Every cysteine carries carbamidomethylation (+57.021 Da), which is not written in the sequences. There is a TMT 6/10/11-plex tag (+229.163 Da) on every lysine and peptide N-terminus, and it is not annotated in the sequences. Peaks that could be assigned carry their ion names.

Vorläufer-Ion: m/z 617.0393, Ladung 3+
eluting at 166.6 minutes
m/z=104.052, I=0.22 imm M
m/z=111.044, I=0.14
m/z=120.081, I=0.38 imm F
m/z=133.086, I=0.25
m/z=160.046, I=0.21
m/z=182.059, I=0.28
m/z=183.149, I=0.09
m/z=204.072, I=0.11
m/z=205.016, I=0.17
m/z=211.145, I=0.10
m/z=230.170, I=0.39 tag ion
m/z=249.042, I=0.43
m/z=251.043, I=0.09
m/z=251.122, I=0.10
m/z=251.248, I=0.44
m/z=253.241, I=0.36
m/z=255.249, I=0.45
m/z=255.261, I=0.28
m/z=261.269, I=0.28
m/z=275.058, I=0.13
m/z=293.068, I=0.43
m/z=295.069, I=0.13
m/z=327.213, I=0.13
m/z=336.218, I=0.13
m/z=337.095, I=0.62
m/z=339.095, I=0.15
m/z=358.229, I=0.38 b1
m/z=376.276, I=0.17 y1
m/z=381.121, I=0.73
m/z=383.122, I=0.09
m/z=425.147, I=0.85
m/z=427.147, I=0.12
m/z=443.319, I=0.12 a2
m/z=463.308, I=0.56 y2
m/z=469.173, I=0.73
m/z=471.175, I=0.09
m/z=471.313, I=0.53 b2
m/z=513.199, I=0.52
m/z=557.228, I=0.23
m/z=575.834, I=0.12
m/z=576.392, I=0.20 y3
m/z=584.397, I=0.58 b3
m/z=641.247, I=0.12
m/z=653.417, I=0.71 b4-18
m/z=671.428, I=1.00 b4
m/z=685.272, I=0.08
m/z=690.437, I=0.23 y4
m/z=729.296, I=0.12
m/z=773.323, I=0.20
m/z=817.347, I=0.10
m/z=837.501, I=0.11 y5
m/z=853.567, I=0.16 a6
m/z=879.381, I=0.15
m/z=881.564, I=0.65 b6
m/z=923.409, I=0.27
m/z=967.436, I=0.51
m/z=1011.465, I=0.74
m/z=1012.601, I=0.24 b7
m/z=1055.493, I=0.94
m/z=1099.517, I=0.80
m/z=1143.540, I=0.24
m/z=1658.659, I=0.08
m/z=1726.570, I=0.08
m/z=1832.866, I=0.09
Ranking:
1. QILSPLMFNLSK (confidence 99%)
Molecular formula: C80[13C]8H147N17[15N]2O21S
Explained intensity: 33%
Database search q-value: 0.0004
From protein: BAAT/Acyl-CoA thioester hydrolase C-terminal domain-containing protein (A0A3Q2E0I6)
Protein's organism: Cyprinodon variegatus

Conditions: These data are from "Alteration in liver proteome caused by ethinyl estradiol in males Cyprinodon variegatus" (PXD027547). Organism: Cyprinodon variegatus. Sample conditions: run type: fraction series; material: liver; sex: male; TMT mix: 5 ethinyl estradiol 100 ng/L pools and 5 solvent control (DMSO) pools; time: 7 days exposure. Digestion: trypsin. The mass spectrometer used for acquisition was LTQ Orbitrap Elite.